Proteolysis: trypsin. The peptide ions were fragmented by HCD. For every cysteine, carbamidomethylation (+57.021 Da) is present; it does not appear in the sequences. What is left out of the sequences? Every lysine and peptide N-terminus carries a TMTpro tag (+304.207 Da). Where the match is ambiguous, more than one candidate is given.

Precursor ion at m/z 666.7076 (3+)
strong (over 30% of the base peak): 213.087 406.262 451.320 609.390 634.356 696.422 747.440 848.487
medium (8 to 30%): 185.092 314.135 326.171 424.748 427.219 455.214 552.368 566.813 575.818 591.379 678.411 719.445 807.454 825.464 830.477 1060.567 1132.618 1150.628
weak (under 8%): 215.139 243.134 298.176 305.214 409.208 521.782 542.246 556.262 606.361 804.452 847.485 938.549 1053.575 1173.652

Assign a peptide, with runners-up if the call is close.
TPMITPDLESGTK
Chance of being right: 99%

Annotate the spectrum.
451.320: y1 +K
552.368: y2 +T
609.390: y3 +G
696.422: y4 +S
825.464: y5 +E
938.549: y6 +L
1053.575: y7 +D
1150.628: y8 +P
575.818: y8(2+)
406.262: b1 +T
634.356: b3 +PM
747.440: b4 +I
848.487: b5 +T
1060.567: b7 +PD
1173.652: b8 +L
591.379: y3-H2O
678.411: y4-H2O
807.454: y5-H2O
1132.618: y8-H2O
566.813: y8-H2O(2+)
830.477: b5-H2O
606.361: a3
719.445: a4
185.092: int PD-CO
213.087: int PD
215.139: int IT
243.134: int LE
314.135: int TPD
326.171: int PDL
427.219: int ITPD
455.214: int PDLE
542.246: int PDLES
305.214: intact tag

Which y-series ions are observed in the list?
y1, y2, y3, y4, y5, y6, y7 and y8.

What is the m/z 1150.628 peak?
The ion y8 accounts for m/z 1150.628: the last 8 residues (PDLESGTK), charge 1+.

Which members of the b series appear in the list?
b1, b3, b4, b5, b7 and b8.

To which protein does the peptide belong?
Plexin-A1 (Plxna1, P70206), residues 1638 to 1650.